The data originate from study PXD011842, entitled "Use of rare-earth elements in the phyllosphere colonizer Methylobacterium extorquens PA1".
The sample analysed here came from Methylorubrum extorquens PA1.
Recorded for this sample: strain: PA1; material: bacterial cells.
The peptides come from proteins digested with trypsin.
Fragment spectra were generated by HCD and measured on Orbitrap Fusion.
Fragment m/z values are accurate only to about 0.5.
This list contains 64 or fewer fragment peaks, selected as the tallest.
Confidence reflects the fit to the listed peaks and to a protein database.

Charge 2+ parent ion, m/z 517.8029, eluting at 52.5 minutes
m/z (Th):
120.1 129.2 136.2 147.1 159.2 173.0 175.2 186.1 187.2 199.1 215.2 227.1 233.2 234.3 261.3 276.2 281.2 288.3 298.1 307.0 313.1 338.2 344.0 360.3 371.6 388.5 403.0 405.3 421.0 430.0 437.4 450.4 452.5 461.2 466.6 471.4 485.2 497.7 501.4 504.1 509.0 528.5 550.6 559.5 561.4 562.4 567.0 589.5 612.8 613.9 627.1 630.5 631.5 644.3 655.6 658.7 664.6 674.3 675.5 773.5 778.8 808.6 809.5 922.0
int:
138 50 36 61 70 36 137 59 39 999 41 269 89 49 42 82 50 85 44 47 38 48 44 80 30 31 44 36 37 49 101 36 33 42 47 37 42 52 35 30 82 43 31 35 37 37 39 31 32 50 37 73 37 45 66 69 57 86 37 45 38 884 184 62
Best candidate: LIGSNLVYR
Posterior probability: 99%
Calculated mass: 1033.5920 Da | Explained intensity: 52% | Organism: Methylorubrum extorquens | Precursor neutral mass: 1033.591 Da | Stretches of unproven order: G3-S4
Fragment assignments: 175.2 -> y1 | 338.2 -> y2 | 437.4 -> y3 | 550.6 -> y4 | 664.6 -> y5 | 808.6 -> y7 | 227.1 -> b2 | 199.1 -> a2 | 509.0 -> p-H2O^2+ | 136.2 -> imm. Y | 809.5 -> y7 M+1